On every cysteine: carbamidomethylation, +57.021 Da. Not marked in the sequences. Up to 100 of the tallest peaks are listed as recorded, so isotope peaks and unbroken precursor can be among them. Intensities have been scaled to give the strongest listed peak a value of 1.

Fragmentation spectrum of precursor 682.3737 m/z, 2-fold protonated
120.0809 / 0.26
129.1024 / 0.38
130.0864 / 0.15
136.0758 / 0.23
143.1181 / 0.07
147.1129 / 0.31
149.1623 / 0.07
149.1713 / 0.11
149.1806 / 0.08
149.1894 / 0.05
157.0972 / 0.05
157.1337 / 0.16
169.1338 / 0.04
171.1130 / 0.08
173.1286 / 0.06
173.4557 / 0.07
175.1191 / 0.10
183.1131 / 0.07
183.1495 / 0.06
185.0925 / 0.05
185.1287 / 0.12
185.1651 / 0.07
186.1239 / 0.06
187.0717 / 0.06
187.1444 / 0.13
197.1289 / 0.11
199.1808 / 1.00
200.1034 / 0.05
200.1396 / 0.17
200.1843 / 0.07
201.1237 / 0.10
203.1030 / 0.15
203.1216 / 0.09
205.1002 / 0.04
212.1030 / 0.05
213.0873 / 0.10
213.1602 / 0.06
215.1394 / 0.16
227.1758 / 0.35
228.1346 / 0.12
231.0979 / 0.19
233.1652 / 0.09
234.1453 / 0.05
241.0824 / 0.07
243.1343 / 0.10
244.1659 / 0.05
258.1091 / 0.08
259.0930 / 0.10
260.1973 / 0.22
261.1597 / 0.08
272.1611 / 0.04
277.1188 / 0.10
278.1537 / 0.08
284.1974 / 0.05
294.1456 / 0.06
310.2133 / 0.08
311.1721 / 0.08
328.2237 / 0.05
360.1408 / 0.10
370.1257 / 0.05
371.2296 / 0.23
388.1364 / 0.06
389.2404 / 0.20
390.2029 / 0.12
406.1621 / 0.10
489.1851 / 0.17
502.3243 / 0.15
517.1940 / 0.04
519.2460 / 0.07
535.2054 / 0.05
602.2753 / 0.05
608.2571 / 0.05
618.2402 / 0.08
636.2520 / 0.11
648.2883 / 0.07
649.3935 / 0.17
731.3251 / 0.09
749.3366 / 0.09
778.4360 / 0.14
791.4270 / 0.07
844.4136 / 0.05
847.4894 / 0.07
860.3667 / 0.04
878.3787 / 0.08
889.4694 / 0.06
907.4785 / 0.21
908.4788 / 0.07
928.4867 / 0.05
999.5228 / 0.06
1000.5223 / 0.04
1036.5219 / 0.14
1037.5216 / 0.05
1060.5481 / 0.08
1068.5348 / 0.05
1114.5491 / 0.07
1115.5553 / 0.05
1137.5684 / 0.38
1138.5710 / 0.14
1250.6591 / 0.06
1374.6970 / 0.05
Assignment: ILTEEEFIELK
Probability correct: 99%
Calculated monoisotopic mass: 1362.7282 Da
Backbone bonds with an ion: 10 of 10
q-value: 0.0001
From protein: DNA ligase (ligA, Q8RI94)
Location: 682-692
Protein's organism: Fusobacterium nucleatum
Precursor neutral mass: 1362.733 Da
Order not fixed by the main ion series: none
Interpreted peaks:
| m/z | ion |
|---|---|
| 120.0809 | imm(F) |
| 129.1024 | y1-18 |
| 130.0864 | y1-17 |
| 147.1129 | y1 |
| 199.1808 | a2 |
| 200.1843 | a2 isotope |
| 227.1758 | b2 |
| 260.1973 | y2 |
| 310.2133 | b3-18 |
| 328.2237 | b3 |
| 360.1408 | int(TEE) |
| 370.1257 | int(EEE-18) |
| 371.2296 | y3-18 |
| 388.1364 | int(EEE) |
| 389.2404 | y3 |
| 390.2029 | int(EFI) |
| 406.1621 | int(EEF) |
| 489.1851 | int(TEEE) |
| 502.3243 | y4 |
| 519.2460 | int(EEFI) |
| 535.2054 | int(EEEF) |
| 649.3935 | y5 |
| 778.4360 | y6 |
| 844.4136 | b7-18 |
| 889.4694 | y7-18 |
| 907.4785 | y7 |
| 908.4788 | y7 isotope |
| 1036.5219 | y8 |
| 1037.5216 | y8 isotope |
| 1137.5684 | y9 |
| 1138.5710 | y9 isotope |
| 1250.6591 | y10 |

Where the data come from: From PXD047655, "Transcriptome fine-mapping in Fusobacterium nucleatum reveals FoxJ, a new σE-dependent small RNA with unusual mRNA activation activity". Organism(s): Fusobacterium nucleatum subsp. nucleatum ATCC 23726. Experimental condition: strain: ATCC 23726; material: cells; genome: NZ_CP028109.1. Digestion: trypsin. Note that the data were acquired on Orbitrap Fusion with HCD fragmentation.